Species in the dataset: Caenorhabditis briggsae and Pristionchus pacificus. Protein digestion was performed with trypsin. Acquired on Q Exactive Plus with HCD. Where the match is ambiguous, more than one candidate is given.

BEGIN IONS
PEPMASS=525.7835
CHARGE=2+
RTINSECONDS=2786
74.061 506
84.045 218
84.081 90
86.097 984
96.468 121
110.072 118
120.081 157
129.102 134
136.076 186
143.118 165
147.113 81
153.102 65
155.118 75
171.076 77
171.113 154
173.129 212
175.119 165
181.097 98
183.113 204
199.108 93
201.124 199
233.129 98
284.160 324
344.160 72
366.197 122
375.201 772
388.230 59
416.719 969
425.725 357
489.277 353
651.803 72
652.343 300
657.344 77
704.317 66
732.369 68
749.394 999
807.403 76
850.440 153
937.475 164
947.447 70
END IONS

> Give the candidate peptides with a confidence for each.
LSTPYTVNR [firm]

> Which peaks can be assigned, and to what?
74.061	immonium T
86.097	immonium L/I
136.076	immonium Y
171.113	TP-CO internal
173.129	a2
175.119	y1
181.097	TP-H2O internal
183.113	b2-H2O
199.108	TP internal
201.124	b2
284.160	b3-H2O
366.197	y6-H2O 2+
375.201	y6 2+
388.230	y3
416.719	y7-H2O 2+
425.725	y7 2+
489.277	y4
652.343	y5
732.369	y6-NH3
749.394	y6
850.440	y7
937.475	y8

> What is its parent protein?
Dolichyl-diphosphooligosaccharide--protein glycosyltransferase subunit 1 (WBGene00098471, A0A2A6CAG0, Pristionchus pacificus), residues 373 to 381.

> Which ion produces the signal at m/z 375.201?
At m/z 375.201: y6 2+, corresponding to the last 6 residues (PYTVNR), charge 2+.

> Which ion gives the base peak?
m/z 749.394 is y6: the last 6 residues (PYTVNR), charge 1+.

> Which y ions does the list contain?
y1, y3, y4, y5, y6, y7 and y8.